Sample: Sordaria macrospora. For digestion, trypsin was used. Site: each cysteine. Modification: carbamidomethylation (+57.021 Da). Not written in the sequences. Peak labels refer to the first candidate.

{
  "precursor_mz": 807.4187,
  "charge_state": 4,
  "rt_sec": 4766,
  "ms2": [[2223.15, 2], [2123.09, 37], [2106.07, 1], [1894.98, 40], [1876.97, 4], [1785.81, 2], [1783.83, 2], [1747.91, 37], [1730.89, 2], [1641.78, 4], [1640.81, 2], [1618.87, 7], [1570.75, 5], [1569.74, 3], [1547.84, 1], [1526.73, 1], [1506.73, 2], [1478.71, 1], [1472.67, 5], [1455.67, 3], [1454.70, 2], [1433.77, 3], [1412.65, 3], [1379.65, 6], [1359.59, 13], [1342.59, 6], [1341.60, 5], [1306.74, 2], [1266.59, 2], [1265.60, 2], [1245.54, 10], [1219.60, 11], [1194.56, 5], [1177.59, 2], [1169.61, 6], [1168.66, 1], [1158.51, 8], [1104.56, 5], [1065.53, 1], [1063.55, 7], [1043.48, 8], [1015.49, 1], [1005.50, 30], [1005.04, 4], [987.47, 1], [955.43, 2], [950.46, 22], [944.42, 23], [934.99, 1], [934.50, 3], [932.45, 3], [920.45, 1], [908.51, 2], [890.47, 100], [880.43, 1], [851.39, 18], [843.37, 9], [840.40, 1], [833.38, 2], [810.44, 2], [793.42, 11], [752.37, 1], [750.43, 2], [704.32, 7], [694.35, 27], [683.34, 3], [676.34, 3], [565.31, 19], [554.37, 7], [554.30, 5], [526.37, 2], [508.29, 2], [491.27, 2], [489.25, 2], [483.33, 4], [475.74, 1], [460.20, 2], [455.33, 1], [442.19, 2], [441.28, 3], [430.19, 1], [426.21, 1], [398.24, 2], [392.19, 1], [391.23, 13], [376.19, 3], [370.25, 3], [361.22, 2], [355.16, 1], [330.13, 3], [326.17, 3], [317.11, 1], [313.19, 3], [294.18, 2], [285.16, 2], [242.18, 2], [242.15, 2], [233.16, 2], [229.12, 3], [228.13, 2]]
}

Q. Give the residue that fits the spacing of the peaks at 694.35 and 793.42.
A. Gap of 99.07 observed, consistent with residue mass 99.07 for valine (V).

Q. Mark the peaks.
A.
- 361.22: y3 +SVR
- 508.29: y4 +F
- 565.31: y5 +G
- 694.35: y6 +E
- 793.42: y7 +V
- 890.47: y8 +P
- 1005.50: y9 +D
- 1104.56: y10 +V
- 1219.60: y11 +D
- 242.18: b2 +LK
- 370.25: b4 +GA
- 483.33: b5 +I
- 554.37: b6 +A
- 908.51: b9 +PQE
- 1168.66: b11 +FL
- 1547.84: b15
- 1618.87: b16 +A
- 1747.91: b17 +E
- 1894.98: b18 +F
- 2123.09: b20 +ID
- 676.34: y6-H2O
- 233.16: b5-H2O++
- 1730.89: b17-NH3
- 1876.97: b18-H2O
- 2106.07: b20-NH3
- 455.33: a5
- 526.37: a6
- 229.12: internal ID
- 242.15: internal GAI
- 313.19: internal GAIA
- 326.17: internal PVE
- 330.13: internal DVD
- 355.16: internal PQE
- 376.19: internal FID
- 752.37: internal PQEFLH

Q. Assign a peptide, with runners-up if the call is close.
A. LKGAIAPQEFLHQGGAEFIDVDPVEGFSVR [99%]
Probably co-isolated: KDDTPFFVLNSDVTCEYPFK/3 at m/z 808.04, with y2 294.18, y3 391.23, b4 460.20, y4 554.30, y5 683.34, b6 704.32, y6 843.37, b7 851.39, y7 944.42, b8 950.46, y8 1043.48, b9 1063.55, y9 1158.51, b10 1177.59, y10 1245.54, y11 1359.59, b12 1379.65, y12 1472.67, b13 1478.71